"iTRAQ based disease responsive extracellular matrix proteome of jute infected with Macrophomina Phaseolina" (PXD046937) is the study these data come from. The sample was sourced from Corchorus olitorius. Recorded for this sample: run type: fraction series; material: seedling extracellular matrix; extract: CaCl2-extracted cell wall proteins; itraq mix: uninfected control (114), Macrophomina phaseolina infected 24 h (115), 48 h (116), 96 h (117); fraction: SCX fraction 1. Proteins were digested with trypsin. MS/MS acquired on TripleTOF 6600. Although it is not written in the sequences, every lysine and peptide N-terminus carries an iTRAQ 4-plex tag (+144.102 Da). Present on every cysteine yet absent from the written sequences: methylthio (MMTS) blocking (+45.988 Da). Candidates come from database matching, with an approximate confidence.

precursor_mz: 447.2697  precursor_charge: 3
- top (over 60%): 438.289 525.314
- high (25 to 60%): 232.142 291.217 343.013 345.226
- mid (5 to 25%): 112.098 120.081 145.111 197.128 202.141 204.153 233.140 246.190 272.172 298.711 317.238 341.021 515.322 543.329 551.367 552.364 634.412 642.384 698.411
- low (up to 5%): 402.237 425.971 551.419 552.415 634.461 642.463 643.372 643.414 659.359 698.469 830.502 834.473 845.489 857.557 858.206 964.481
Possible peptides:
1. SIPTVM(+15.99)IFK (confidence 99%)
Mods: oxidation on M6; Chemical formula: C57[13C]6H106N12[15N]2O15S; Monoisotopic mass: 1338.7825 Da; Precursor mass error: +3.6 ppm; Explained intensity: 65%; Backbone bonds with an ion: 7 of 8; Protein: Thioredoxin (COLO4_09407, A0A1R3KC15); Protein positions: 146-154; Precursor neutral mass: 1338.787 Da
Annotated peaks: y1 +K (291.217) | y2 +F (438.289) | y3 +I (551.367) | y4 +M(+15.99) (698.411) | b1 +S (232.142) | b2 +I (345.226) | b4 +PT (543.329) | b5 +V (642.384) | b4-H2O (525.314) | F immonium (120.081) | cleaved tag (145.111)